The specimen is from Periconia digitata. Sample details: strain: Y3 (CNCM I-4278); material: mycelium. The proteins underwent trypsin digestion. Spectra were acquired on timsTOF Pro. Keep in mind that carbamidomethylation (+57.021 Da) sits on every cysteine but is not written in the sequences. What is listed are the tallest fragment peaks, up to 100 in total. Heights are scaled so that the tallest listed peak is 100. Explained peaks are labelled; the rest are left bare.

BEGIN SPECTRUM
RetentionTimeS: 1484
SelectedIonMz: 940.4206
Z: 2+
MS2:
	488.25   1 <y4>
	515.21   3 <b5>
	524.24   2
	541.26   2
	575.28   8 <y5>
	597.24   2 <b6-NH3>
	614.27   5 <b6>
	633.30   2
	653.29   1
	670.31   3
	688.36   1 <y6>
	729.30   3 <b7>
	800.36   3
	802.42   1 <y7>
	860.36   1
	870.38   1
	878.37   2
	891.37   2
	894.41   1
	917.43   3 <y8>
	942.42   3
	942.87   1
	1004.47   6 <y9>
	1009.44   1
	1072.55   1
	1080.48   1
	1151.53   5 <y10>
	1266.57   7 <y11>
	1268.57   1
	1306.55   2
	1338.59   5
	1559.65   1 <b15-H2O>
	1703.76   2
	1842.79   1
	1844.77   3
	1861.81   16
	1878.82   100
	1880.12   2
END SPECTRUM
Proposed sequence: VDADNVDFSDNISGQQR
Certainty: firm
Mods: none; Formula: C76H118N24O32; Monoisotopic mass: 1878.8344 Da; Mass error: -4.1 ppm; Explained intensity: 22%; Organism: Periconia digitata; Stretches of unproven order: V1-N5, G14-R17